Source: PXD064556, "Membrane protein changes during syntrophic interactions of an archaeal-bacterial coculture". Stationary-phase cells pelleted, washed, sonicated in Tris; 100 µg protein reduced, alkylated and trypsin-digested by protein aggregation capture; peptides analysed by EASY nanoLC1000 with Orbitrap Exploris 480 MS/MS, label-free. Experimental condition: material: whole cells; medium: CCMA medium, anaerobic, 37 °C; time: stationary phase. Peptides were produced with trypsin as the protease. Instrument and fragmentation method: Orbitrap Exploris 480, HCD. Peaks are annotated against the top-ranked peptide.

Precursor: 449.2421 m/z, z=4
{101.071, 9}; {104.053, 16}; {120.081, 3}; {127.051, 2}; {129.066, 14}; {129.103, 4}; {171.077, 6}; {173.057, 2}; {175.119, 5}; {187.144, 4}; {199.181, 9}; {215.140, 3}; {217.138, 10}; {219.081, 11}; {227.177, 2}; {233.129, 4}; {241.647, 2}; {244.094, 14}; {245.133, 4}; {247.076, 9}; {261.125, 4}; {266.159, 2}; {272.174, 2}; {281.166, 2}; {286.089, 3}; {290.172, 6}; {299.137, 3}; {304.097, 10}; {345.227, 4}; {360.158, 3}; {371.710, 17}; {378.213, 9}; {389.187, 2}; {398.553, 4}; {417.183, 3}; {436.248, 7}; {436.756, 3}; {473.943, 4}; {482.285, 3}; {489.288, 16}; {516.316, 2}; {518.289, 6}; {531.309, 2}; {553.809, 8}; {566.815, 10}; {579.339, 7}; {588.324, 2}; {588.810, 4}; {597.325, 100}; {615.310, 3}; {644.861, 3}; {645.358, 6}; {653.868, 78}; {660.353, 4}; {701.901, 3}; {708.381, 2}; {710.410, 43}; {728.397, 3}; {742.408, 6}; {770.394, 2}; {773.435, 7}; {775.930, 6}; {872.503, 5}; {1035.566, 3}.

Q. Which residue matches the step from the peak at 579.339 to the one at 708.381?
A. The step is 129.042; glutamate (E) has residue mass 129.043 and matches it.

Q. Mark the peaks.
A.
y1: 175.119
y3: 345.227
y4: 482.285
y4 2+: 241.647
y5: 579.339
y5 2+: 290.172
y6: 708.381
y8 2+: 489.288
y9 2+: 553.809
y10 2+: 597.325
y10 3+: 398.553
y11 2+: 653.868
y11 3+: 436.248
y12 2+: 710.410
y12 3+: 473.943
y13 2+: 775.930
b2: 129.066
b3: 244.094
y10-H2O 2+: 588.324
y10-NH3 2+: 588.810
y11-H2O 2+: 644.861
y11-NH3 2+: 645.358
y12-NH3 2+: 701.901
a2: 101.071
int GD: 173.057
int LI-CO: 199.181
int ML-CO: 217.138
int DM-CO: 219.081
int LI: 227.177
int ML: 245.133
int DM: 247.076
int GDM: 304.097
int DML: 360.158
int GDML: 417.183
Imm-M: 104.053

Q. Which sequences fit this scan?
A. AGDMLISEIREPHGLR, 99%

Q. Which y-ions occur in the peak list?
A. y1, y3, y4, y5, y6, y8, y9, y10, y11, y12 and y13.